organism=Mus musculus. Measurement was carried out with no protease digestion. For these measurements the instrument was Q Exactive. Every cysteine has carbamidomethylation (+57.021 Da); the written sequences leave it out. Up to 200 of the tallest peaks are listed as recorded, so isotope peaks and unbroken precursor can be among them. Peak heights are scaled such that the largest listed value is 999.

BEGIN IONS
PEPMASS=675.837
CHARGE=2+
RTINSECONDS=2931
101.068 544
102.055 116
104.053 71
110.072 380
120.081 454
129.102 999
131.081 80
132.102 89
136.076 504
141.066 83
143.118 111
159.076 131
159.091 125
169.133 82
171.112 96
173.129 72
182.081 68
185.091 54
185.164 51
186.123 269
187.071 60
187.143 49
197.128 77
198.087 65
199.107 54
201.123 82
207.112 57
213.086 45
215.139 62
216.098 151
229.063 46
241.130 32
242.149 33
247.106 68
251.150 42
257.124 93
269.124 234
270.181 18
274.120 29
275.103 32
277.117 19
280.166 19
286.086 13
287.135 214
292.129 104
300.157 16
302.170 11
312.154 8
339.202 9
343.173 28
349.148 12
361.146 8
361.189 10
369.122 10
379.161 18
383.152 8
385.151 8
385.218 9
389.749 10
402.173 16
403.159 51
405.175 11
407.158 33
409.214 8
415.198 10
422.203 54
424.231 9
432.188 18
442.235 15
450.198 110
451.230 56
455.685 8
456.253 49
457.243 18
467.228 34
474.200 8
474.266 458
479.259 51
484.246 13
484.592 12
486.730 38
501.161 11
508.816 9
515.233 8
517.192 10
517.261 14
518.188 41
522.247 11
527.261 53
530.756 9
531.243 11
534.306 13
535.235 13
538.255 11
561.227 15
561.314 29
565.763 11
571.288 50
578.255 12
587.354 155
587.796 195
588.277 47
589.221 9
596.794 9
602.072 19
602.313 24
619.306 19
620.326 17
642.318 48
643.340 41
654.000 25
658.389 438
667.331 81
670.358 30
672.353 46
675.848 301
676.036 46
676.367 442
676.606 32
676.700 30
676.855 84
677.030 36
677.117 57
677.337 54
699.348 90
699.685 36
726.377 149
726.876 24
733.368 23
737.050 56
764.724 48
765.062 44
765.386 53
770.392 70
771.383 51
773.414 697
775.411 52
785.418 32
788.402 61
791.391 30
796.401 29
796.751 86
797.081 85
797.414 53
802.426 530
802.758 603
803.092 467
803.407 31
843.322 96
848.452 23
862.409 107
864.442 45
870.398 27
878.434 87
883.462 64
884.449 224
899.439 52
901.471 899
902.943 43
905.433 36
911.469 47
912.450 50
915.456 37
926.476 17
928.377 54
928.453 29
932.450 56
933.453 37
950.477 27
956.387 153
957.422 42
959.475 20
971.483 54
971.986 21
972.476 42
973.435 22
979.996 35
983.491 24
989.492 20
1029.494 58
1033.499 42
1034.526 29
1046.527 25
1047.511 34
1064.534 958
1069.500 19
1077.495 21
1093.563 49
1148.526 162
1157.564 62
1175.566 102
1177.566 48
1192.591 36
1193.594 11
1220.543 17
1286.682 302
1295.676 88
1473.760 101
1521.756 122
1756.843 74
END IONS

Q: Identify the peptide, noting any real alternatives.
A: ASQYQDAIRDAL - 99%

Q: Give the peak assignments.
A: 131.081: a2; 132.102: y1; 136.076: Y immonium; 141.066: b2-H2O; 159.076: b2; 269.124: b3-H2O; 287.135: b3; 300.157: y3-H2O; 343.173: internal RDA; 379.161: internal SQY; 385.218: internal IRD; 407.158: internal YQD; 422.203: a4; 432.188: b4-H2O; 442.235: y8-H2O++; 450.198: b4; 456.253: y4-H2O; 457.243: y4-NH3; 474.266: y4; 517.261: b9++; 561.227: b5-NH3; 565.763: b10-H2O++; 578.255: b5; 587.354: y5; 587.796: y10-H2O++; 596.794: y10++; 658.389: y6; 773.414: y7; 883.462: y8-H2O; 884.449: y8-NH3; 901.471: y8; 1033.499: b9; 1046.527: y9-H2O; 1047.511: y9-NH3; 1064.534: y9; 1148.526: b10; 1175.566: y10-NH3; 1192.591: y10; 1193.594: y10 M+1

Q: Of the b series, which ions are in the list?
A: b2, b3, b4, b5, b9 and b10.